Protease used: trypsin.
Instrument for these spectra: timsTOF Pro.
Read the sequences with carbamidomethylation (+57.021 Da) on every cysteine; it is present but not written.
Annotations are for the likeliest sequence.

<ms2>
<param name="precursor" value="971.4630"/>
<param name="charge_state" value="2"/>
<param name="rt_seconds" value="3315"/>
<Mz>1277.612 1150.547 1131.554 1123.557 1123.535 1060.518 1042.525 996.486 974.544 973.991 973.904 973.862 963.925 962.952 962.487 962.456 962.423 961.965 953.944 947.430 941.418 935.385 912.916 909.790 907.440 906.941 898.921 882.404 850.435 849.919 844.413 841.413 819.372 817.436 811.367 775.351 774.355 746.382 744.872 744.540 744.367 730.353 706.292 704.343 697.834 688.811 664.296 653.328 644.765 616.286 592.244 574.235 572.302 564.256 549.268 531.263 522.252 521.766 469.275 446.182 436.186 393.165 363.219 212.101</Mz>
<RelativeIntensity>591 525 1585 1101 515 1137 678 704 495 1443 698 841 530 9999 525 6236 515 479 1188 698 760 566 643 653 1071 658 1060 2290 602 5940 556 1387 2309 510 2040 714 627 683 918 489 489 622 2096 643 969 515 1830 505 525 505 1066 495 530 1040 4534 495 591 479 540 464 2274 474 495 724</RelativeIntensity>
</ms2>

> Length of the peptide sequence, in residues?
Number of residues: 16.

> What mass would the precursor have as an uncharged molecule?
Multiplying (m/z − 1.00728) by 2 gives a neutral mass of 1940.911 Da.

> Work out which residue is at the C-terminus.
That is lysine (K).

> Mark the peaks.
[(212.10, "internal NP"), (436.19, "y3"), (469.28, "internal NLQL"), (522.25, "b9-NH3^2"), (531.26, "y4-H2O"), (549.27, "y4"), (564.26, "a5"), (574.24, "b5-H2O"), (592.24, "b5"), (664.30, "y5"), (688.81, "b12-NH3^2"), (704.34, "internal PNHNLQ"), (706.29, "b6"), (744.37, "y12^2"), (744.87, "b13-H2O^2"), (811.37, "y6"), (819.37, "b7"), (841.41, "y14-NH3^2"), (849.92, "y14^2"), (882.40, "y7"), (906.94, "y15^2"), (907.44, "y15^2 iso1"), (947.43, "b8"), (962.46, "p-H2O^2"), (962.95, "p-NH3^2"), (1060.52, "b9"), (1123.54, "y9"), (1131.55, "b10")]

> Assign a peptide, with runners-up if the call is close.
ENPNHNLQLAFDICEK - 99%

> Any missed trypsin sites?
No, none.

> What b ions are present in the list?
b5, b6, b7, b8, b9 and b10.

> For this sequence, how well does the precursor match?
+3.3 ppm, based on a calculated m/z of 971.4598.